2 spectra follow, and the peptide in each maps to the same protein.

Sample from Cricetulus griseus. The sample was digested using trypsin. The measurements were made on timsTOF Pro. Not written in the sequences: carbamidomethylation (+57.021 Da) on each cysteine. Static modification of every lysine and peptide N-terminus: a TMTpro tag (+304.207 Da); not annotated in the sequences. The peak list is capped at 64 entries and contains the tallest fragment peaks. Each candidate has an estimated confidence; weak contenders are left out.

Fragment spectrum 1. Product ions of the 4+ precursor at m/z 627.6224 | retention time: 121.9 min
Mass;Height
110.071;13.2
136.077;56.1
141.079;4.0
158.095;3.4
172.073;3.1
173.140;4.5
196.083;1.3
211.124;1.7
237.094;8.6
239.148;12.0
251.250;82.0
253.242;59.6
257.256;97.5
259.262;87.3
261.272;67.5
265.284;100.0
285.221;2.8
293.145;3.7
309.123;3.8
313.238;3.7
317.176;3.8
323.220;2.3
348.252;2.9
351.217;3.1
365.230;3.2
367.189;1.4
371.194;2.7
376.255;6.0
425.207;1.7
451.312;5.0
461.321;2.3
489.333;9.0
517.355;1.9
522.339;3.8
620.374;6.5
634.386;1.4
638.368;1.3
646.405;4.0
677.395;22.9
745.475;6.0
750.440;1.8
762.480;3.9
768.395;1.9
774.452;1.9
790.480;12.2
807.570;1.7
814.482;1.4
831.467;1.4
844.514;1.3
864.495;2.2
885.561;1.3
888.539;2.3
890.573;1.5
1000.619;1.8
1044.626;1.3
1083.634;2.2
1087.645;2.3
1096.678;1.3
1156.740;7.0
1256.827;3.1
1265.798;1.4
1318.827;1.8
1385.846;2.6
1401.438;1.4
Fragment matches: 451.312 y1 | 522.339 y3 2+ | 1156.740 y4 | 376.255 b1 | 489.333 b2 | 620.374 b3 | 677.395 b4 | 790.480 b5 | 348.252 a1 | 762.480 a5 | 136.077 imm. Y
Peptide call: ALMGLYNGQVLCKK (99%)

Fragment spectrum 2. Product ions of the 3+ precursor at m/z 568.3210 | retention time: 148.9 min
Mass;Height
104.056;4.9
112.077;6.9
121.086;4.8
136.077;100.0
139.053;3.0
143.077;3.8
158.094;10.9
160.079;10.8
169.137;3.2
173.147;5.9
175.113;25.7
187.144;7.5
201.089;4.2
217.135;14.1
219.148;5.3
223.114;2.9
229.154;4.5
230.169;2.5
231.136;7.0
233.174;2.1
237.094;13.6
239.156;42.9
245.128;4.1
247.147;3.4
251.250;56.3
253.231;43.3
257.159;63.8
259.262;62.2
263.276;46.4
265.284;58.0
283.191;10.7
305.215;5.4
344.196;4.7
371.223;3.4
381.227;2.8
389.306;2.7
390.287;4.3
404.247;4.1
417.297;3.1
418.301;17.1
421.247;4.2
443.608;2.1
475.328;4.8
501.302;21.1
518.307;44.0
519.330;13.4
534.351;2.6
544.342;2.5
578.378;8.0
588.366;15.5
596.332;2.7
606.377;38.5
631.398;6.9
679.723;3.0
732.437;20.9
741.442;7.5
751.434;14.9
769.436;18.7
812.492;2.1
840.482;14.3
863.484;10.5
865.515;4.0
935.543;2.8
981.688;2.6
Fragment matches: 518.307 y4 | 631.398 y5 | 732.437 y6 | 863.484 y7 | 418.301 b1 | 606.377 b3 | 769.436 b4 | 840.482 b5 | 158.094 y1-NH3 | 257.159 y2-NH3 | 588.366 b3-H2O | 751.434 b4-H2O | 578.378 a3 | 741.442 a4 | 217.135 internal PF-CO | 245.128 internal PF | 344.196 internal PFV | 136.077 imm. Y | 305.215 tag ion
Peptide call: LTSYAMTIPFVR (99%)

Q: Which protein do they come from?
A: Trifunctional enzyme subunit alpha, mitochondrial (Hadha, G3GXQ3).

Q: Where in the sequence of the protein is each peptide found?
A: LTSYAMTIPFVR (268-279), ALMGLYNGQVLCKK (338-351).

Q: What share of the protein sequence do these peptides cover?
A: Coverage = 26/763 residues = 3%.